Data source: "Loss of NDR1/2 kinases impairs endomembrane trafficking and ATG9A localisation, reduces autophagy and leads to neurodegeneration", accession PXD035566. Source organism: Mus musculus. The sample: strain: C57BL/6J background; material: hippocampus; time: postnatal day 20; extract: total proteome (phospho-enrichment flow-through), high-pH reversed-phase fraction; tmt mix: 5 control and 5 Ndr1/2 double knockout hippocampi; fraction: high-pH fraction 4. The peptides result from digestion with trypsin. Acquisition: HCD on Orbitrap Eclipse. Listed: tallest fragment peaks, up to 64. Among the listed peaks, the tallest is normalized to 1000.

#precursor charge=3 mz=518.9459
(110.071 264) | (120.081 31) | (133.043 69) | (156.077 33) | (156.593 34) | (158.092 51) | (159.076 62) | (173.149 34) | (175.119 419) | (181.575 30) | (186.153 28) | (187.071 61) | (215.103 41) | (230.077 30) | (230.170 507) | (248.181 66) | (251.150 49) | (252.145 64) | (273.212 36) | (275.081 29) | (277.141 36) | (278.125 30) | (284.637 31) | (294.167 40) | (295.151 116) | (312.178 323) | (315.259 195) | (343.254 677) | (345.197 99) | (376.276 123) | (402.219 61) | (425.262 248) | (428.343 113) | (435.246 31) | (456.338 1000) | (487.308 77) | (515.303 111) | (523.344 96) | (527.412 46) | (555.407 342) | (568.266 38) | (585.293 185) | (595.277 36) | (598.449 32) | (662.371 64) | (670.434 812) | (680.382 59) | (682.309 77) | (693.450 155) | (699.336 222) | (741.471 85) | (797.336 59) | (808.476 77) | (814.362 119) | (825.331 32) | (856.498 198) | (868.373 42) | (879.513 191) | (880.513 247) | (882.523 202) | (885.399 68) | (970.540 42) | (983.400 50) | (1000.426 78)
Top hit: [+229.1629]-LLVDADNC[+57.0215]LHR
Match probability: 0.99
Modified residues: a TMT 6/10/11-plex tag on the N-terminus and carbamidomethylation on C8; Chemical formula: C63[13C]4H112N19[15N]O20S; Share of listed intensity explained: 77%; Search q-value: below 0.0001; Protein: Constitutive coactivator of PPAR-gamma-like protein 1 (FAM120A, Q6A0A9); Position in protein: 46-56; Species: Mus musculus; Order not fixed by the main ion series: none
Peaks accounted for:
y1 175.119
y2 312.178
y2++ 156.593
y3 425.262
y4 585.293
y5 699.336
y6 814.362
y7 885.399
y8 1000.426
b1 343.254
b2 456.338
b3 555.407
b4 670.434
b5 741.471
b6 856.498
b7 970.540
y1-NH3 158.092
y2-H2O 294.167
y2-NH3 295.151
y4-NH3 568.266
y4-NH3++ 284.637
y5-NH3 682.309
y6-NH3 797.336
y7-NH3 868.373
y8-NH3 983.400
a1 315.259
a2 428.343
a3 527.412
int DA-CO 159.076
int DA 187.071
int VD 215.103
int DN 230.077
int LH 251.150
int NC[+57.0215] 275.081
immonium H 110.071
immonium C(cam) 133.043
whole tag 230.170